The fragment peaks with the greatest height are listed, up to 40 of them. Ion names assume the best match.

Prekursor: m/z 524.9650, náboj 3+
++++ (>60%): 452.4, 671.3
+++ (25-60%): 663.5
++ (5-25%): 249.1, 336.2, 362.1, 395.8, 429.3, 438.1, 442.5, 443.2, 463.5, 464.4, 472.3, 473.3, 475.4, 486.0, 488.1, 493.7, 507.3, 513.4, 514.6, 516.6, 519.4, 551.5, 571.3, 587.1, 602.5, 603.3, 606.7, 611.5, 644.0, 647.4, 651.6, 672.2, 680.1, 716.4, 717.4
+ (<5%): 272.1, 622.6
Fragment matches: y2 +PR 272.1, y4 +TV 472.3, y6 +IM 716.4, b3 +K[TMT6plex]C[Carbamidomethyl]E 647.4, b5 2+ +PI 429.3, b6 2+ +I 486.0, b7 2+ +M 551.5, b9 2+ +TV 651.6
First choice: K[TMT6plex]C[Carbamidomethyl]EPIIMTVPR (60%)

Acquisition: Sampled organism(s): Homo sapiens. Experimental condition: strain: SH-SY5Y; material: cell lysate; extract: streptavidin enrichment of probe-labelled proteins. The protease used was trypsin. The instrument was Orbitrap Fusion Lumos, and the fragmentation method was CID. Fragment tolerance: 0.5 m/z.